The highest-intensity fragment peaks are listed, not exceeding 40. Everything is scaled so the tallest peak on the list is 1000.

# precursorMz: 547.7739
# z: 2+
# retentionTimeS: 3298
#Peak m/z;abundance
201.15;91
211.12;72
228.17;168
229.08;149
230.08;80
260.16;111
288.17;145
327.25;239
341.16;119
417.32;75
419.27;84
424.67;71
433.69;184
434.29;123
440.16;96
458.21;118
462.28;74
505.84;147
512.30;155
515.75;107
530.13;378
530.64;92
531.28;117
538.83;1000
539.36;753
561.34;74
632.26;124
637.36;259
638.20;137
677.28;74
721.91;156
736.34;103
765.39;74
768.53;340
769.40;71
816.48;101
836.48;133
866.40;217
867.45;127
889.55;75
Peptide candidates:
- IDTQGYELR (confidence 99%)
Elemental formula: C47H75N13O17
Calculated monoisotopic mass: 1093.5404 Da
Mass error: -6.5 ppm
Backbone bonds with an ion: 5 of 8
Neutral mass: 1093.533 Da
Order taken from the database: I1-D2, G5-Y6, L8-R9
Annotated peaks:
| m/z | ion |
|---|---|
| 201.15 | a(2) |
| 211.12 | b(2)-H2O |
| 229.08 | b(2) |
| 288.17 | y(2) |
| 417.32 | y(3) |
| 424.67 | y(7)-H2O++ |
| 433.69 | y(7)++ |
| 440.16 | b(4)-H2O |
| 458.21 | b(4) |
| 538.83 | precursor-H2O++ |
| 637.36 | y(5) |
| 638.20 | y(5) isotope |
| 765.39 | y(6) |
| 866.40 | y(7) |
| 867.45 | y(7) isotope |

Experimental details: The specimen is from Prymnesium parvum. Sample details: strain: 12B1; material: lyophilized cell pellet; extract: tryptic peptides (urea/SDS lysate). Digestion was done with trypsin. Measured on Orbitrap Fusion (CID). Fragment m/z values are accurate only to about 0.5.